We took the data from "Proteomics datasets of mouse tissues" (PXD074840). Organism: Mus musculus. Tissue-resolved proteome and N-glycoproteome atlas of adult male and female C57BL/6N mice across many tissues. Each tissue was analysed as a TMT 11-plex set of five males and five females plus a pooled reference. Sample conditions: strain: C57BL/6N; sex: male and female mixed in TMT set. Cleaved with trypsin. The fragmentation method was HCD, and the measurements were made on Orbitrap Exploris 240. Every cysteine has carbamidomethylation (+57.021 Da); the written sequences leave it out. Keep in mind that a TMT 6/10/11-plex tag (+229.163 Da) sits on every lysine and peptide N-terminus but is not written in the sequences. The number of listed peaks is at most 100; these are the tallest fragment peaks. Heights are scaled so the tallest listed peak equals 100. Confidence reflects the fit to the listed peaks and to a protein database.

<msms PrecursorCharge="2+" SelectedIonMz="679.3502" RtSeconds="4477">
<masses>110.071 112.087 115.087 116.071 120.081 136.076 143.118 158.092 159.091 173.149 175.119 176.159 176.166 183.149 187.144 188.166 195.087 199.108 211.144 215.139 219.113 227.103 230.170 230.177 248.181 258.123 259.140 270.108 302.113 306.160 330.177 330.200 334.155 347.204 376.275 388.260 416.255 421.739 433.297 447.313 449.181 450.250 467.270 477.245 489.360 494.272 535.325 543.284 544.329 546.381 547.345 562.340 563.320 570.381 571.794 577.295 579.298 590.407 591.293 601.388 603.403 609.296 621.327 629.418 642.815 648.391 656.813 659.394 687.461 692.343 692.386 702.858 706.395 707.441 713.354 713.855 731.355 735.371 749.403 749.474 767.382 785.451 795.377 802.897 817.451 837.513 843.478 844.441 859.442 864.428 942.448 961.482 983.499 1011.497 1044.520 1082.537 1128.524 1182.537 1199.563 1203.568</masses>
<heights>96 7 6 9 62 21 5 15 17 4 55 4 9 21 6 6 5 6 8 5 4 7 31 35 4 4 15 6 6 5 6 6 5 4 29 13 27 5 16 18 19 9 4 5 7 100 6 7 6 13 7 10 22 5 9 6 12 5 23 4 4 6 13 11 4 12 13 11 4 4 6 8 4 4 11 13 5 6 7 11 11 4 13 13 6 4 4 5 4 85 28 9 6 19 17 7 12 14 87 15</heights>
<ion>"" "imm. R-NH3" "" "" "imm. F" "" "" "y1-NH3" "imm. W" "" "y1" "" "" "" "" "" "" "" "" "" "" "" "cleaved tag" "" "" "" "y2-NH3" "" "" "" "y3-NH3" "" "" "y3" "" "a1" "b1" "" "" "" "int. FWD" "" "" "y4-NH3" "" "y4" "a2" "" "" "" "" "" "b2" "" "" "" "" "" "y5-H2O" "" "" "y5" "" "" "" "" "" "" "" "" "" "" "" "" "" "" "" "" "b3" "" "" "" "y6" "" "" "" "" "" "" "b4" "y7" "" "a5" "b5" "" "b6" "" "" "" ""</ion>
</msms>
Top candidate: WFWDFATR (confidence 99%)
Precursor mass error: +3.0 ppm
Matched intensity: 42%
Bond coverage: 7 of 7
Observed mass: 1356.686 Da
Residues the ladder does not order: none